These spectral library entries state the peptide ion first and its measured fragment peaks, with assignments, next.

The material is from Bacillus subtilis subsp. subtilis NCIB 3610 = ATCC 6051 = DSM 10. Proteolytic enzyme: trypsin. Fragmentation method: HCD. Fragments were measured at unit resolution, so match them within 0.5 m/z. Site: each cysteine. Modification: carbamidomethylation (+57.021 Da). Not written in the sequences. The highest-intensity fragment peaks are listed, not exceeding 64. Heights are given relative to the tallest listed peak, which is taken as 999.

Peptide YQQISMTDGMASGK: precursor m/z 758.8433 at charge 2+
204.16	106	y2
214.17	151	?
239.12	52	?
240.17	100	?
242.11	73	?
247.09	51	?
257.03	113	?
258.00	120	?
264.10	71	a2
273.18	39	y3-H2O
273.99	43	?
275.08	249	b2-NH3
284.99	39	?
291.17	294	y3
292.14	999	b2
293.22	80	?
309.06	63	?
311.18	61	?
312.17	52	?
329.20	58	?
344.07	46	y4-H2O
353.16	45	?
362.09	339	y4
363.00	84	y4 iso1
375.05	55	?
385.29	41	?
403.14	107	b3-NH3
404.15	35	b3-NH3 iso1
405.22	63	?
420.14	452	b3
421.15	87	b3 iso1
422.18	60	?
458.14	39	?
488.19	53	?
493.22	78	y5
505.17	39	a4
533.37	89	b4
547.05	56	?
550.30	459	y6
551.30	53	y6 iso1
587.16	55	?
602.14	48	b5-H2O
604.35	87	y12-H2O 2+
605.14	105	?
622.98	34	?
659.31	71	?
665.22	195	y7
666.20	38	y7 iso1
668.05	41	?
668.81	38	?
676.08	61	?
694.21	53	?
716.21	53	?
748.34	66	y8-H2O
766.29	335	y8
767.44	45	y8 iso1
897.27	185	y9
898.40	84	y9 iso1
966.38	64	y10-H2O
984.34	758	y10
985.46	210	y10 iso1
1079.36	41	y11-H2O
1097.42	333	y11
1098.47	133	y11 iso1
ID confidence: secure

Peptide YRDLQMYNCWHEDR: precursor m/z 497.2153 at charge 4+
228.22	155	?
233.10	212	?
248.19	213	?
258.16	167	?
260.83	465	?
266.20	573	?
267.17	248	?
278.16	178	?
283.43	179	?
290.18	210	y2
300.15	158	?
312.21	160	?
315.39	162	?
347.15	248	?
357.71	382	?
363.10	162	?
381.98	212	?
386.24	172	?
390.54	421	?
392.95	184	?
397.69	515	?
411.06	337	?
419.18	298	y3
426.22	201	?
435.14	681	b3
452.03	357	?
461.19	408	?
469.08	185	?
480.19	165	y10 3+
481.69	299	?
483.90	480	?
488.31	159	?
509.00	663	y7 2+
514.24	159	?
520.21	585	?
523.61	234	?
529.51	999	?
548.18	444	b4
556.23	659	y4
557.39	166	y4 iso1
562.48	457	?
565.26	392	?
574.21	430	?
581.80	218	?
590.58	683	y8 2+
600.23	373	?
637.93	166	?
647.30	201	?
655.88	509	y9 2+
661.19	271	?
676.19	451	b5
677.21	166	b5 iso1
687.33	611	?
710.96	319	?
712.68	165	?
725.25	724	?
733.28	198	?
742.16	291	y5
762.28	165	?
793.85	266	?
800.39	567	?
902.42	216	y6
1016.31	166	y7
1184.50	351	?
ID confidence: secure